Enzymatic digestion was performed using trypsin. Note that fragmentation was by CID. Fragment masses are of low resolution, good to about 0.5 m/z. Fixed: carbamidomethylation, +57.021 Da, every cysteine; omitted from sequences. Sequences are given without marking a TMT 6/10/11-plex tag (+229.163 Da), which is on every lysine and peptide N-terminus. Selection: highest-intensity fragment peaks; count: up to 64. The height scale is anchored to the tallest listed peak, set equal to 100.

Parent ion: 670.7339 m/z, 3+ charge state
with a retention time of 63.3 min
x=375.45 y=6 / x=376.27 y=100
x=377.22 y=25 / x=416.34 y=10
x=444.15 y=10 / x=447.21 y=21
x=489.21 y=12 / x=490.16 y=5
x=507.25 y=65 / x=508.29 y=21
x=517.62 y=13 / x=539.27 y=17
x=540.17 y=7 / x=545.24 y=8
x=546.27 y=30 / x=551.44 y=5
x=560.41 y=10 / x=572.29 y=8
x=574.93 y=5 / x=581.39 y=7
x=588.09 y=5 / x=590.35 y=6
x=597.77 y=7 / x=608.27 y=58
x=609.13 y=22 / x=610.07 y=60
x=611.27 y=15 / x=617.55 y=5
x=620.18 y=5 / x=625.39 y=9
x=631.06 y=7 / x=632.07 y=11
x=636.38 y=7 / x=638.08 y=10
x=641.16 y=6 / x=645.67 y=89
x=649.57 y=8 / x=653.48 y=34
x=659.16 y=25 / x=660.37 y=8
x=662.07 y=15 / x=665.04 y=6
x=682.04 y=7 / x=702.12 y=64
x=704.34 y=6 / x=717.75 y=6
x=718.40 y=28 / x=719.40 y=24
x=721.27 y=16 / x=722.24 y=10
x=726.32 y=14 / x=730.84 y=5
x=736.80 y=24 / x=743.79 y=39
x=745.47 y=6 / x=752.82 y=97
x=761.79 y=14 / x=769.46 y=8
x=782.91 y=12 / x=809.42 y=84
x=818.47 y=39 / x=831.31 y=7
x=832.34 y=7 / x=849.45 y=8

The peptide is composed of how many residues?
It contains 14 residues.

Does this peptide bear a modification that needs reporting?
No reportable modification.

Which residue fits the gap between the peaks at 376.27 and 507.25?
Taking the difference yields 130.98, in agreement with methionine (M), residue mass 131.04.

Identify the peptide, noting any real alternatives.
YLLVPAFQGALTMK (high)

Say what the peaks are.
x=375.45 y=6 none / x=376.27 y=100 y1
x=377.22 y=25 y1 13C / x=416.34 y=10 none
x=444.15 y=10 none / x=447.21 y=21 none
x=489.21 y=12 y7^2 or y2-18 / x=490.16 y=5 none
x=507.25 y=65 y2 / x=508.29 y=21 y2 13C
x=517.62 y=13 none / x=539.27 y=17 none
x=540.17 y=7 none / x=545.24 y=8 none
x=546.27 y=30 none / x=551.44 y=5 none
x=560.41 y=10 none / x=572.29 y=8 none
x=574.93 y=5 none / x=581.39 y=7 b8^2
x=588.09 y=5 none / x=590.35 y=6 none
x=597.77 y=7 none / x=608.27 y=58 y3
x=609.13 y=22 y3 13C / x=610.07 y=60 b9^2
x=611.27 y=15 none / x=617.55 y=5 none
x=620.18 y=5 none / x=625.39 y=9 none
x=631.06 y=7 none / x=632.07 y=11 none
x=636.38 y=7 none / x=638.08 y=10 none
x=641.16 y=6 none / x=645.67 y=89 b10^2
x=649.57 y=8 none / x=653.48 y=34 none
x=659.16 y=25 none / x=660.37 y=8 none
x=662.07 y=15 none / x=665.04 y=6 none
x=682.04 y=7 none / x=702.12 y=64 b11^2
x=704.34 y=6 y4-17 / x=717.75 y=6 none
x=718.40 y=28 b4 / x=719.40 y=24 none
x=721.27 y=16 y4 / x=722.24 y=10 none
x=726.32 y=14 none / x=730.84 y=5 none
x=736.80 y=24 none / x=743.79 y=39 none
x=745.47 y=6 none / x=752.82 y=97 y12^2 or b12^2
x=761.79 y=14 none / x=769.46 y=8 none
x=782.91 y=12 none / x=809.42 y=84 y13^2
x=818.47 y=39 none / x=831.31 y=7 none
x=832.34 y=7 none / x=849.45 y=8 y6

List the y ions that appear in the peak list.
y1, y2, y3, y4, y6 and y13.

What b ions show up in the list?
b4, b8, b9, b10 and b11.

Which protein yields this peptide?
Immunoglobulin-binding protein 1 (IGBP1, P78318), residues 78 to 91.

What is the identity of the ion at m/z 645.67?
That peak, m/z 645.67, is b10^2: the first 10 residues (YLLVPAFQGA), charge 2+.